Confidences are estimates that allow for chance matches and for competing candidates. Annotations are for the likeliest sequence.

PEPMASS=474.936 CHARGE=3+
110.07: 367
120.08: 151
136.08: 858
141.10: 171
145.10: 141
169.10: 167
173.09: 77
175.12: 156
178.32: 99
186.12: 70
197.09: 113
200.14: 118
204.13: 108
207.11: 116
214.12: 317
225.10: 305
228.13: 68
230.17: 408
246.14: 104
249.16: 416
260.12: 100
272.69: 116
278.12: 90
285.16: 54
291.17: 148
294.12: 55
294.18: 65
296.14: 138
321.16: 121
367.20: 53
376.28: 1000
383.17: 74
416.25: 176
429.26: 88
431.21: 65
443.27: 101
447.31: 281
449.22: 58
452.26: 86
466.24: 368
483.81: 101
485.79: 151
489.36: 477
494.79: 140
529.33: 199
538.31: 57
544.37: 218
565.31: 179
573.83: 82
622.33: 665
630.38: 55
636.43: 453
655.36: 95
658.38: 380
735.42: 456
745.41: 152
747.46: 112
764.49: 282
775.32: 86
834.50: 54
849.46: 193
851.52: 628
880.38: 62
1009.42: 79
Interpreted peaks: 376.28 = y1, 489.36 = y2, 636.43 = y3, 764.49 = y4, 851.52 = y5, 494.79 = y6++, 538.31 = y7++, 573.83 = y8++, 655.36 = y9++, 747.46 = y4-NH3, 834.50 = y5-NH3, 485.79 = y6-H2O++, 565.31 = y8-NH3++, 321.16 = b6-H2O++, 249.16 = a2, 225.10 = internal SH, 278.12 = internal ASH-H2O, 296.14 = internal ASH, 383.17 = internal ASHS, 110.07 = immonium H, 120.08 = immonium F, 136.08 = immonium Y, 230.17 = tag ion
Suggested sequence: LYASHSQFIK[TMT6plex] - secure, 99%
PTMs: a TMT 6/10/11-plex tag on K10 | Share of listed intensity explained: 51% | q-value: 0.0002 | From protein: ADP-ribose pyrophosphatase, mitochondrial (NUDT9, Q9BW91) | Taxon: Homo sapiens | Precursor neutral mass: 1421.786 Da | Stretches of unproven order: none

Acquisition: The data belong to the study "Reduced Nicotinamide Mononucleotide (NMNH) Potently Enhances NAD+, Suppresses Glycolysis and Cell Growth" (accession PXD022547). The sample was sourced from Homo sapiens. Sample conditions: material: cultured cells. The digest was prepared with trypsin. Peptides were fragmented with HCD and the spectra were recorded on Orbitrap Fusion Lumos.